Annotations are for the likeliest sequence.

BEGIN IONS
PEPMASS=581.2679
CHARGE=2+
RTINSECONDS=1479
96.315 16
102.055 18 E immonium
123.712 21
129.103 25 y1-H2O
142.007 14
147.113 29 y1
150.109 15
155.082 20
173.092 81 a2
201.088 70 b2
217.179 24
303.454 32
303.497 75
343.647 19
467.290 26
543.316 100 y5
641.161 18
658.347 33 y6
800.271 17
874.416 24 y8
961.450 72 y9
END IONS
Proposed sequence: AESSEDPEAVK
Confidence: very strong
Lower-ranked matches: none found
Elemental formula: C47H76N12O22; Bonds covered: 5 of 10; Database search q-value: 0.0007; Measured neutral mass: 1160.521 Da

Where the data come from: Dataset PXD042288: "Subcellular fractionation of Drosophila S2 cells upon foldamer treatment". The biological material was derived from Drosophila melanogaster. The study examines how synthetic foldamers that mimic double-stranded DNA affect the chromatin-bound proteome, with a focus on interference with the origin recognition complex. Drosophila cells were grown with 10 µM foldamer or without foldamer for 48 h, then separated into subcellular fractions for proteomic comparison. Experimental condition: material: cultured cells; medium: Schneider's Drosophila medium; time: 48 h. Protease for the digest: trypsin. The mass spectrometer used was Q Exactive HF, with HCD as the fragmentation method.